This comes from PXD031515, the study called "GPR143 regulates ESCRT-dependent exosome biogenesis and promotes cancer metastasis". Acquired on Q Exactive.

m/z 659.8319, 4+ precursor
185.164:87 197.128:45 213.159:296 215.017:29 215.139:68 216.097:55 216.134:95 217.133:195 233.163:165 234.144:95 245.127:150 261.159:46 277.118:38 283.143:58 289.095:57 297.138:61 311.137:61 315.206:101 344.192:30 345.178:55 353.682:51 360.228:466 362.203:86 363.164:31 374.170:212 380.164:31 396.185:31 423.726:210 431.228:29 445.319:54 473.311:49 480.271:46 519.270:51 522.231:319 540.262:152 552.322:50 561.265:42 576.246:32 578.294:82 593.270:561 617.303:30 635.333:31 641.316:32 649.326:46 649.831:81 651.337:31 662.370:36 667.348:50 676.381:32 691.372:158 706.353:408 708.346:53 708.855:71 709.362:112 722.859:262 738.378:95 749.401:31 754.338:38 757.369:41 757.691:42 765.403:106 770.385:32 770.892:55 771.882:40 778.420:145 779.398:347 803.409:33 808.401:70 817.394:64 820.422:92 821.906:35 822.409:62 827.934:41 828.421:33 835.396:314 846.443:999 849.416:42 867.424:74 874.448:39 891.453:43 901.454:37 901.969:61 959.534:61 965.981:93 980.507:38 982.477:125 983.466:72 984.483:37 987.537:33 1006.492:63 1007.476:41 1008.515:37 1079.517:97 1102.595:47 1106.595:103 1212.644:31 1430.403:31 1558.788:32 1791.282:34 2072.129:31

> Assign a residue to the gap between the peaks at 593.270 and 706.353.
Here the gap is 113.083, a match for leucine or isoleucine (L/I) with its residue mass of 113.084.

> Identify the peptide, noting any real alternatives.
SKTNFIEADKYFLPFELAC(+57.02)QSK (confident, 99%)

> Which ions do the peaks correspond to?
{"234.14": "y2", "362.20": "y3", "522.23": "y4", "593.27": "y5", "297.14": "y5++", "706.35": "y6", "353.68": "y6++", "835.40": "y7", "982.48": "y8", "1079.52": "y9", "540.26": "y9++", "216.13": "b2", "431.23": "b4", "578.29": "b5", "691.37": "b6", "820.42": "b7", "891.45": "b8", "1006.49": "b9", "649.33": "b11++", "722.86": "b12++", "779.40": "b13++", "827.93": "b14++", "901.45": "b15++", "965.98": "b16++", "344.19": "y3-H2O", "345.18": "y3-NH3", "576.25": "y5-NH3", "817.39": "y7-H2O", "561.27": "b5-NH3", "770.39": "b13-H2O++", "770.89": "b13-NH3++", "216.10": "internal-TN", "217.13": "internal-PF-CO", "233.16": "internal-FI-CO", "245.13": "internal-PF", "261.16": "internal-FI", "277.12": "internal-FE", "283.14": "internal-YF-CO", "289.10": "internal-C(+57.02)Q", "311.14": "internal-YF", "363.16": "internal-TNF", "374.17": "internal-PFE", "552.32": "internal-KYFL", "901.97": "b15++ M+1", "983.47": "y8 M+1", "984.48": "y8 M+2"}

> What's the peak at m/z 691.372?
The ion at m/z 691.372 is b6, corresponding to the first 6 residues (SKTNFI), charge 1+.

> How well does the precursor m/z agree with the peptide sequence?
m/z (calc) = 659.8321; error = -0.3 ppm.

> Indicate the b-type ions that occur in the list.
b2, b4, b5, b6, b7, b8, b9, b11, b12, b13, b14, b15 and b16.

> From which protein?
Brefeldin A-inhibited guanine nucleotide-exchange protein 1 (ARFGEF1, Q9Y6D6), residues 70 to 91.